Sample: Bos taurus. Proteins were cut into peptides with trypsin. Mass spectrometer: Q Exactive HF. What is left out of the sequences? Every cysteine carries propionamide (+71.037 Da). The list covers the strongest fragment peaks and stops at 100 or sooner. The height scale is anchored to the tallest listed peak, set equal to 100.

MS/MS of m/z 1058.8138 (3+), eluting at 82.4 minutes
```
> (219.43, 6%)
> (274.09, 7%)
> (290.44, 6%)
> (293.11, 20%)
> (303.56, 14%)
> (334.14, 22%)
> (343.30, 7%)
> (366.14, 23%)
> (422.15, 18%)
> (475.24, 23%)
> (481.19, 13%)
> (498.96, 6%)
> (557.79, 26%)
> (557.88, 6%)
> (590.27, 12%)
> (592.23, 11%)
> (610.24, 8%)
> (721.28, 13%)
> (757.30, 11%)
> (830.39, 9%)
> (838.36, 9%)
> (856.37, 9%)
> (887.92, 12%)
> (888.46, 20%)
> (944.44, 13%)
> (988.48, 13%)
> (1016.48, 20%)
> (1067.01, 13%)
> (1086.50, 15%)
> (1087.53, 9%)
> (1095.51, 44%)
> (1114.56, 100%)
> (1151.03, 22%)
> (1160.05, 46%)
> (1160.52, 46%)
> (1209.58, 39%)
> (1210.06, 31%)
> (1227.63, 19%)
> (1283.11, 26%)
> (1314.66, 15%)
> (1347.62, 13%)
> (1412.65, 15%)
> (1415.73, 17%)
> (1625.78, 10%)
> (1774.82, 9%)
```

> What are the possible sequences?
STYEEFVEGTGSLDEDTSLPEGLKDWNR 99%

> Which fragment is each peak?
ion	m/z
internal YE	293.11
b3-H2O	334.14
internal YEE	422.15
y3	475.24
b4	481.19
y9++	557.79
y4	590.27
b5-H2O	592.23
b5	610.24
b6	757.30
y14++	830.39
b7-H2O	838.36
b7	856.37
y15++	887.92
y7	888.46
y16++	944.44
y18++	1016.48
y19++	1067.01
y20-H2O++	1086.50
y20++	1095.51
y9	1114.56
y21-H2O++	1151.03
y21++	1160.05
y22++	1209.58
y10	1227.63
y23++	1283.11
y11	1314.66
y24++	1347.62
y12	1415.73
y15	1774.82

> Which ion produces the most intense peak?
Ion: y9. m/z: 1114.56. Corresponds to the last 9 residues (PEGLKDWNR), charge 1+.

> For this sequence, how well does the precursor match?
Compared with the calculated m/z (1058.8177), the error amounts to -3.7 ppm.

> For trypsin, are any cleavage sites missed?
missed=1; after K24.

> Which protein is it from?
Mitochondrial inner membrane m-AAA protease component AFG3L2 (AFG3L2, Q2KJI7), residues 755 to 782.